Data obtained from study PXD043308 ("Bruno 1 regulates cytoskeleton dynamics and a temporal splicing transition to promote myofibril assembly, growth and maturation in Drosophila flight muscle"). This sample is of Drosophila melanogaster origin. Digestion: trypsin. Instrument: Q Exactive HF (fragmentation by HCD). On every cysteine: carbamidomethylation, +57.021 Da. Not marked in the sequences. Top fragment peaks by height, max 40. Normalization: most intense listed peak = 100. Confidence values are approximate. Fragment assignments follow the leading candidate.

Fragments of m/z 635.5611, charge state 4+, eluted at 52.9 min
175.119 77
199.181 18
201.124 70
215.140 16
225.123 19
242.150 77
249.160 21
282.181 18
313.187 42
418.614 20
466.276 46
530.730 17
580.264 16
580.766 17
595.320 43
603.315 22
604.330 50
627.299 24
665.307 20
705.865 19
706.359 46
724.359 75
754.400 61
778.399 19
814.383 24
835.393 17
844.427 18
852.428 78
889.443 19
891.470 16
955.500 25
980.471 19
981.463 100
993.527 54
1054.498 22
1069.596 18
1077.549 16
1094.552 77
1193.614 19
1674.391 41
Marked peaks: 175.119 (y1); 466.276 (y3); 595.320 (y4); 724.359 (y5); 852.428 (y6); 981.463 (y7); 1094.552 (y8); 1193.614 (y9); 242.150 (b2); 706.359 (y5-H2O); 835.393 (y6-NH3); 225.123 (b2-NH3)
Possible sequences: {"LQQFFNHHM(ox)FVLEQEEYKR": "99%"}
Precursor error: +1.5 ppm
Share of listed intensity explained: 48%
Backbone bonds with an ion: 9 of 18
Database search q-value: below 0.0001
Order taken from the database: L1-Q2, Q3-F10, Y17-K18